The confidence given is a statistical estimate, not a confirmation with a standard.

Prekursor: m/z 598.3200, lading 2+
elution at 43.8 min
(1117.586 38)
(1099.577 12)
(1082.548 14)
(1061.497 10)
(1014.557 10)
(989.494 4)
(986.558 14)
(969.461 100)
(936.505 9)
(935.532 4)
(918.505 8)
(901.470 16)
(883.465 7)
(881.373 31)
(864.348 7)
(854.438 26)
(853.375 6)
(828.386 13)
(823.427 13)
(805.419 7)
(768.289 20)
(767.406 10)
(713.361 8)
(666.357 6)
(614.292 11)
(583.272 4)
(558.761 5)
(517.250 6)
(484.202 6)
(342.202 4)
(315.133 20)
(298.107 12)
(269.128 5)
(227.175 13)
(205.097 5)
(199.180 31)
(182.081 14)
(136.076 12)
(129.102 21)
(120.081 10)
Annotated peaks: 136.076 (imm. Y), 182.081 (y1), 199.180 (a2), 227.175 (b2), 342.202 (b3), 666.357 (y5), 767.406 (y6), 854.438 (y7), 883.465 (b8-18), 901.470 (b8), 969.461 (y8), 986.558 (a9), 1014.557 (b9), 1082.548 (y9)
Assignment: LLDSTQRSLY
Posterior probability: 99%
Modified residues: none
Monoisotopic mass: 1194.6245 Da
Intensity explained: 48%
Bond coverage: 7 of 9
Source protein: Zinc finger protein 426 (ZNF426, Q9BUY5)
Position in protein: 58-67
Neutral mass: 1194.625 Da
Residues whose order the peaks leave open: Q6-S8

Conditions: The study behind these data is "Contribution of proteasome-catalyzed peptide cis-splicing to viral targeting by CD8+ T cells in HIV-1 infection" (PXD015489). This sample is of Homo sapiens origin. Conditions of this sample: strain: C8166; material: T cell line cells; treatment: uninfected; extract: HLA class I-bound peptides (W6/32 immunoprecipitation). Undigested sample; no protease applied. Spectra from Orbitrap Fusion Lumos.